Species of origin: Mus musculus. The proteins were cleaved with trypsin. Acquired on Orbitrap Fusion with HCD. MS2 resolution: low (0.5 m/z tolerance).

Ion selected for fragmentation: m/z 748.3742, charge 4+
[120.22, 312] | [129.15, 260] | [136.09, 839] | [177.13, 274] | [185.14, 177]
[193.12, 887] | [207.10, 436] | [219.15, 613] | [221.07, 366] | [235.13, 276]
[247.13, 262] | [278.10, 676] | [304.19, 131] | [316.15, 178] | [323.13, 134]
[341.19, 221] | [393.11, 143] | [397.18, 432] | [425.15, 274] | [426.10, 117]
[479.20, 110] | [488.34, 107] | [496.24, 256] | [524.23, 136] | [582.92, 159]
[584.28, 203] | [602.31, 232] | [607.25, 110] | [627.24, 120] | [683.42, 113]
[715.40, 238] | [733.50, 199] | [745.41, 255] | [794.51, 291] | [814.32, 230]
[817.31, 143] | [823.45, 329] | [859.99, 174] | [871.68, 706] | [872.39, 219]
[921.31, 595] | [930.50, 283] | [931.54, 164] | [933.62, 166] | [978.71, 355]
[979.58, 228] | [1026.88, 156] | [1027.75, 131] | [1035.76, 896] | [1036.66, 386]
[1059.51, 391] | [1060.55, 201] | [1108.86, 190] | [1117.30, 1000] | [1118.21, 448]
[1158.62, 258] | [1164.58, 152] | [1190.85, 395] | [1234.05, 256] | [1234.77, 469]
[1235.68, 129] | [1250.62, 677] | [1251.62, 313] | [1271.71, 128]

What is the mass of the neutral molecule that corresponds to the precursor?
Applying (m/z − 1.00728) × 4 yields 2989.468 Da.

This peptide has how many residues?
It contains 26 residues.

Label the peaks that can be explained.
120.22  Imm-F
129.15  y1-H2O
136.09  Imm-Y
193.12  a2
221.07  b2
278.10  b3
323.13  y3-H2O
341.19  y3
425.15  b4
488.34  y4
496.24  a5
524.23  b5
584.28  y5-H2O
602.31  y5
715.40  y6
814.32  y14++
823.45  y21+++
871.68  y15++
921.31  b8 or y16++
930.50  y8
931.54  y8 isotope
978.71  y17++
1035.76  y18++
1059.51  y9
1060.55  y9 isotope
1117.30  y19++
1158.62  y10
1190.85  y20++
1234.05  y21++
1271.71  y11

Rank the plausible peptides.
GYGFVSFYNDVDVQKIVESQINFHGK (99%)

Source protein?
Deleted in azoospermia-like (Dazl, Q64368), residues 81 to 106.

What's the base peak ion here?
The ion y19++ accounts for m/z 1117.30: the last 19 residues (YNDVDVQKIVESQINFHGK), charge 2+.

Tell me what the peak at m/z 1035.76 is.
The signal at m/z 1035.76 is annotated y18++: the last 18 residues (NDVDVQKIVESQINFHGK), charge 2+.

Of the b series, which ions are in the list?
b2, b3, b4 and b5.